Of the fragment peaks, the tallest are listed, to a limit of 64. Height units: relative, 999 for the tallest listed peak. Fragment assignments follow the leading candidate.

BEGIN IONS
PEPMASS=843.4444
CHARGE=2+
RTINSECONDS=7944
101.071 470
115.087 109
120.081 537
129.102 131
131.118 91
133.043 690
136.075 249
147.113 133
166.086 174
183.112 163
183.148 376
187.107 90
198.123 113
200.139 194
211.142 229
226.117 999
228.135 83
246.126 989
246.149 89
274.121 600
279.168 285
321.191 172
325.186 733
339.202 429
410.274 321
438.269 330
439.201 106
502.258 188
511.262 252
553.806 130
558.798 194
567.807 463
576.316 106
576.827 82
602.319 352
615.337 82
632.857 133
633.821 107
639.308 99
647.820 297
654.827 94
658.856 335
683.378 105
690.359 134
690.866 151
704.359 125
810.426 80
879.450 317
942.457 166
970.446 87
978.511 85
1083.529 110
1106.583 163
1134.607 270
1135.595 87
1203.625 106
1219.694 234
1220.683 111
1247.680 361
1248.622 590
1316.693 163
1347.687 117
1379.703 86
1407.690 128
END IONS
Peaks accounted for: [(101.071, "imm(Q)"), (120.081, "imm(F)"), (133.043, "imm(C(cam))"), (166.086, "y(1)"), (183.148, "a(2)"), (211.142, "b(2)"), (279.168, "y(2)"), (321.191, "b(3)-H2O"), (325.186, "int. PQV"), (339.202, "b(3)"), (410.274, "a(4)"), (438.269, "b(4)"), (439.201, "y(3)"), (558.798, "b(10)-H2O++"), (567.807, "b(10)++"), (615.337, "b(11)-H2O++"), (704.359, "b(12)++"), (1134.607, "b(10)"), (1219.694, "a(11)"), (1247.680, "b(11)"), (1248.622, "y(10)"), (1347.687, "y(11)")]
Peptide matches:
1) LPQVPRPNMTIC(cam)IF, confident
Theoretical neutral mass: 1684.8793 Da; Precursor mass error: -3.0 ppm; Matched intensity: 47%; Bond coverage: 7 of 13; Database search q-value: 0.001; Source protein: Ribosomal protein (DASC09_042810, A0AAV5QQF4); Residues: 55-68

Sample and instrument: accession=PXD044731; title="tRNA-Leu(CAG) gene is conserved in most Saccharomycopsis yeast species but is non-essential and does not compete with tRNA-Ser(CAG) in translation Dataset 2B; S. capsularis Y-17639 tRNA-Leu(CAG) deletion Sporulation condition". The sample analysed here came from Saccharomycopsis capsularis. Recorded for this sample: strain: NRRL Y-17639; genotype: tRNA-Leu(CAG) deletion; material: cells; treatment: sporulation condition; medium: YM agar; time: 24 days at 25 °C. The enzyme used for digestion was trypsin. Acquisition: HCD on Q Exactive.